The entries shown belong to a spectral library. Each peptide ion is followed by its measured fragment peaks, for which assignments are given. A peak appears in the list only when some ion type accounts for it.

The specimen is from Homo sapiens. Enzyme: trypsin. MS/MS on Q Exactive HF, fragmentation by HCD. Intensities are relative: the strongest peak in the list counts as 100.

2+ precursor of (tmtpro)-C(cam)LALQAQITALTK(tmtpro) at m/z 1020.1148
305.2148	34	whole tag
328.1620	4	int QAQ
437.2505	12	a_1
451.3206	67	y_1
465.2458	54	b_1
550.3357	14	a_2
552.3686	59	y_2
578.3306	45	b_2
621.3734	11	a_3
649.3676	100	b_3
665.4531	33	y_3
734.4571	8	a_4
736.4907	31	y_4
762.4519	62	b_4
779.4805	12	y_12-17^2
837.5384	49	y_5
862.5163	8	a_5
890.5106	60	b_5
950.6227	22	y_6
961.5480	39	b_6
1011.6055	9	prec-17^2
1078.6818	15	y_7
1089.6069	46	b_7
1149.7185	22	y_8
1202.6897	24	b_8
1260.7566	6	y_9-17
1277.7767	12	y_9
1285.7285	5	b_9-18
1303.7393	14	b_9
1356.7667	9	b_10-18
1374.7769	8	b_10
1390.8635	8	y_10
1461.9034	5	y_11
1487.8585	9	b_11
P(correct): 99%

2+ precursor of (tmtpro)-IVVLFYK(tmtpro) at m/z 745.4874
305.2145	38	whole tag
312.2289	5	int VVL
390.3037	42	a_1
418.2988	100	b_1
451.3202	42	y_1
489.3730	5	a_2
517.3674	73	b_2
588.4405	6	a_3
614.3844	39	y_2
616.4363	67	b_3
701.5262	5	a_4
729.5203	49	b_4
761.4525	46	y_3
848.5984	6	a_5
874.5379	33	y_4
876.5920	28	b_5
973.6062	23	y_5
1039.6497	5	b_6
1072.6746	25	y_6
P(correct): 99%

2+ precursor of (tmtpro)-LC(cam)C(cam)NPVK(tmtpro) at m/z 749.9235
305.2147	68	whole tag
390.3039	26	a_1
418.2992	48	b_1
435.1123	7	int C(cam)C(cam)N
451.3206	100	y_1
550.3888	8	y_2
578.3304	17	b_2
647.4428	79	y_3
710.3671	12	a_3
738.3612	16	b_3
741.4090	7	prec-17^2
761.4829	14	y_4
824.4111	14	a_4
852.4045	67	b_4
921.5208	9	y_5
949.4552	11	b_5
1020.5317	7	a_6
1048.5255	22	b_6
1081.5477	17	y_6
P(correct): 99%

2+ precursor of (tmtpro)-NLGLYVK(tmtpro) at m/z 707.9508
136.0760	9	imm Y
305.2146	44	whole tag
391.2624	8	a_1
419.2578	69	b_1
451.3205	100	y_1
504.3471	18	a_2
532.3426	34	b_2
550.3896	38	y_2
589.3643	45	b_3
674.4543	19	a_4
699.4405	6	prec-17^2
702.4482	60	b_4
713.4531	40	y_3
826.5363	11	y_4
837.5154	13	a_5
865.5117	60	b_5
883.5602	27	y_5
936.5861	6	a_6
964.5810	33	b_6
996.6450	18	y_6
P(correct): 99%